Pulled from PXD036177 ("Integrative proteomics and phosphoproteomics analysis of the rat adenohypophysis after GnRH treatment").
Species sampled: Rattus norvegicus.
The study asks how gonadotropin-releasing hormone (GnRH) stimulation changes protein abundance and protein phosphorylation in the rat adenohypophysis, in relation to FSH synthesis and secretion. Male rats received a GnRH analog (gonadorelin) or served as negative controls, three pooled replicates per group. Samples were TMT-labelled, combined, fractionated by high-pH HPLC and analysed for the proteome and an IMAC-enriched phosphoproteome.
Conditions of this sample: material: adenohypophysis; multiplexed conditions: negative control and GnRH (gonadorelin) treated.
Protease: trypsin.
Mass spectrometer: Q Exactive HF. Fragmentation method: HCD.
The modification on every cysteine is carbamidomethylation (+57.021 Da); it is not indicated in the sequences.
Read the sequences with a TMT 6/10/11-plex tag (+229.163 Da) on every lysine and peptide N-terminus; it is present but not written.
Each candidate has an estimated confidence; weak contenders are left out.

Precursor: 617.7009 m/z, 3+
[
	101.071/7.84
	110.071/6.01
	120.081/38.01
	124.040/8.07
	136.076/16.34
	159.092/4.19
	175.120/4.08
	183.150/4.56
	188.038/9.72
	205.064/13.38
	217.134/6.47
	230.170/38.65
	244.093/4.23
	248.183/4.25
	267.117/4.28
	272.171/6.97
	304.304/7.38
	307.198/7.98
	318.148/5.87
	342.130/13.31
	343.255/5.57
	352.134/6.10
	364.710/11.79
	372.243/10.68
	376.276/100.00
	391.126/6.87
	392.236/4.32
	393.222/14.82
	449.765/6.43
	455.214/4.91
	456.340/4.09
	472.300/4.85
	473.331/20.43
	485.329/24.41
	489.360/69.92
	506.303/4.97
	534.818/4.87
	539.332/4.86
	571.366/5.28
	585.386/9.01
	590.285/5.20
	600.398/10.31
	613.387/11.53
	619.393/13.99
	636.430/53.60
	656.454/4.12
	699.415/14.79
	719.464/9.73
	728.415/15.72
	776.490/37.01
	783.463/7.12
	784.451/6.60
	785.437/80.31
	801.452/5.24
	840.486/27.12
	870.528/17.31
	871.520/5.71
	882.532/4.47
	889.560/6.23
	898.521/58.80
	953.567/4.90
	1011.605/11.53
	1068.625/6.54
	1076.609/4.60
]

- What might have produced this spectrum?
  1) AAIQDGLLGM(+15.99)FLK (0.99)

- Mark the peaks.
  376.276 → y1
489.360 → y2
636.430 → y3
783.463 → y4
392.236 → y4 2+
840.486 → y5
953.567 → y6
372.243 → b2
485.329 → b3
613.387 → b4
728.415 → b5
785.437 → b6
898.521 → b7
1011.605 → b8
1068.625 → b9
719.464 → y4-CH4SO
776.490 → y5-CH4SO
870.528 → a7
205.064 → int. GM(+15.99)
244.093 → int. QD
318.148 → int. LGM(+15.99)
352.134 → int. GM(+15.99)F
101.071 → imm. Q
120.081 → imm. F
230.170 → whole tag